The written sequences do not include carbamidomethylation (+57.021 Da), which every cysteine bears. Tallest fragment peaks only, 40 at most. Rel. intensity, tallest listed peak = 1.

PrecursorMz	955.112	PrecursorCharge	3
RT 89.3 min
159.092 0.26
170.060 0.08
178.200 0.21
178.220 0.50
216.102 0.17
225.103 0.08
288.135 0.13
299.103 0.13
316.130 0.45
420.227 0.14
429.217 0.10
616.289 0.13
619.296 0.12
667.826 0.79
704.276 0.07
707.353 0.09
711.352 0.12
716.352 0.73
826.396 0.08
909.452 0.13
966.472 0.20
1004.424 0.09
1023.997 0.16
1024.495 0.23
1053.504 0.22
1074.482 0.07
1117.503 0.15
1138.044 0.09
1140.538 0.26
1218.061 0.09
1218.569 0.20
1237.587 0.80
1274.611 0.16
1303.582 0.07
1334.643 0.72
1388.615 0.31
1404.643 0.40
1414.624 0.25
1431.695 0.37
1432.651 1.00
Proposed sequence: WELCDIPRCTTPPPSSGPTYQCLK (firm, 99%)
Modified residues: only the fixed ones | Chemical formula: C124H191N33O39S3 | Share of listed intensity explained: 81% | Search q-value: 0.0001 | Protein: Plasminogen (PLG, P12545) | Protein positions: 254-277 | Organism: Macaca mulatta | Observed mass: 2862.314 Da | Order not fixed by the main ion series: W1-E2, P7-T11, P18-T19, Y20-Q21, C22-K24
Fragment matches: 159.092 [imm W], 288.135 [a2], 316.130 [b2], 420.227 [y3], 429.217 [b3], 616.289 [PRCTT internal], 619.296 [y11^2], 667.826 [y12^2], 704.276 [b5], 707.353 [y13-H2O^2], 711.352 [y5], 716.352 [y13^2], 909.452 [y7], 966.472 [y8], 1023.997 [y18^2], 1024.495 [y18^2 13C], 1053.504 [y9], 1138.044 [y20^2], 1140.538 [y10], 1218.061 [y21^2], 1218.569 [y21^2 13C], 1237.587 [y11], 1274.611 [y22^2], 1334.643 [y12], 1404.643 [a11], 1414.624 [b11-H2O], 1431.695 [y13], 1432.651 [b11]

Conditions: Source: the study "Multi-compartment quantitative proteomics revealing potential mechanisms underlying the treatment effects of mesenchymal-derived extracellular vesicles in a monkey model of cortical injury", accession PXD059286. This one is from Macaca mulatta. Experimental condition: material: depleted plasma; health: cortical injury of primary motor cortex; time: 14 days after injury (before second infusion). Cleavage enzyme: trypsin. Fragment spectra were generated by HCD and measured on Orbitrap Fusion Lumos.